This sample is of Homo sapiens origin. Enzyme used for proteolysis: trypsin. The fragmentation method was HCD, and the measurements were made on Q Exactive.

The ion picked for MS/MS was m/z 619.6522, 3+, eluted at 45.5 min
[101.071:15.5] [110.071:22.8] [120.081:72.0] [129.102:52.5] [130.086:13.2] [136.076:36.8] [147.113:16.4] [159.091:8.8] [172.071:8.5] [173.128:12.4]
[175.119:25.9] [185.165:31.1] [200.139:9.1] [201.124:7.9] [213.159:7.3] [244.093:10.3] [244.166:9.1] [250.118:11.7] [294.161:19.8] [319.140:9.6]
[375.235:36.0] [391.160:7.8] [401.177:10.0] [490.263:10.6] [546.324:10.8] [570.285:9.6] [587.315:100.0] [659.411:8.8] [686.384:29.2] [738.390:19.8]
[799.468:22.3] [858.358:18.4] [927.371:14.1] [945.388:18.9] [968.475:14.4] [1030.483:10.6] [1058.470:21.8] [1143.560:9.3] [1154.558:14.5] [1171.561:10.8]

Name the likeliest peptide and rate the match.
DREPGTSN[Deamidated]SLLVPDSLR
Reliability: 95%

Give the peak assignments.
175.12: y1+, 375.24: y3+, 490.26: y4+, 587.32: y5+, 294.16: y5++, 686.38: y6+, 799.47: y7+, 401.18: b3+, 858.36: b8+, 945.39: b9+, 1058.47: b10+, 1171.56: b11+, 570.29: y5-NH3+, 1030.48: a10+, 1143.56: a11+, 173.13: internal SL-CO, 185.17: internal LV-CO, 201.12: internal SL, 213.16: internal LV

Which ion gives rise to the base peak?
That peak, m/z 587.315, is y5+: the last 5 residues (PDSLR), charge 1+.

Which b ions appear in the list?
b3, b8, b9, b10 and b11.

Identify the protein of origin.
Transducin-like enhancer protein 1 (TLE1, Q04724), residues 193 to 209.

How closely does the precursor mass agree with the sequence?
We calculate m/z 619.6498, so the error is +3.9 ppm.